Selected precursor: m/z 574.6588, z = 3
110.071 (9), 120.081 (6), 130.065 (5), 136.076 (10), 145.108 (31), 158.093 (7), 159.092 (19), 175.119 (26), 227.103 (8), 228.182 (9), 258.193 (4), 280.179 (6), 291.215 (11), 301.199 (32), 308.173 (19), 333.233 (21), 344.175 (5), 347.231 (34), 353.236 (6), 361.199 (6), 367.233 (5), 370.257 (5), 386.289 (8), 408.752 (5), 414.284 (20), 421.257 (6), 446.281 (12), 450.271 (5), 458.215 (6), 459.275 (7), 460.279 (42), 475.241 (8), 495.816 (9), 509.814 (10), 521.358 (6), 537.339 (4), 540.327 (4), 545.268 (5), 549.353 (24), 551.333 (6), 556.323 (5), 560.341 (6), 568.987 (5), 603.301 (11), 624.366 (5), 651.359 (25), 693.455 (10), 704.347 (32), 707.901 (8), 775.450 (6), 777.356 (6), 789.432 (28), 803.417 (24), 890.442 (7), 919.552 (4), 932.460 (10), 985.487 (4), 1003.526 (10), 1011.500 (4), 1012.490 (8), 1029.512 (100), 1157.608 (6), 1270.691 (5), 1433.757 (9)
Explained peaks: 136.076 Imm-Y | 145.108 cleaved tag | 158.093 y1-NH3 | 159.092 Imm-W | 175.119 y1 | 227.103 internal PE | 280.179 a1 | 308.173 b1 | 344.175 y2-NH3 | 347.231 b3(2+) | 361.199 y2 | 370.257 internal K[iTRAQ4plex]P | 386.289 internal LK[iTRAQ4plex] | 421.257 b2 | 458.215 y3-NH3 | 460.279 b5(2+) | 475.241 y3 | 509.814 b6(2+) | 551.333 b7-H2O(2+) | 560.341 b7(2+) | 568.987 parent-NH3(3+) | 603.301 y4 | 624.366 b8(2+) | 651.359 y9(2+) | 693.455 b3 | 704.347 y5 | 707.901 y10(2+) | 803.417 y6 | 919.552 b5 | 932.460 y7 | 1011.500 y8-H2O | 1012.490 y8-NH3 | 1029.512 y8
Match: [iTRAQ4plex]-YLK[iTRAQ4plex]PEVTQNWR
P(correct): 0.99
Mods: an iTRAQ 4-plex tag on the N-terminus and an iTRAQ 4-plex tag on K3 | Formula: C74[13C]6H124N20[15N]2O20 | Precursor error: +2.4 ppm | Matched intensity: 64% | Bond coverage: 10 of 10 | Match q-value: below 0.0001 | Protein match: Sperm microtubule inner protein 8 (Spmip8, Q6IMH0) | Location: 164-174

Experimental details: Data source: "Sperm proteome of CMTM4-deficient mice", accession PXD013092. organism=Mus musculus. Conditions of this sample: material: sperm; itraq mix: Cmtm4 knockout and wild type. Digestion of the proteins employed trypsin. Instrument of acquisition: Q Exactive.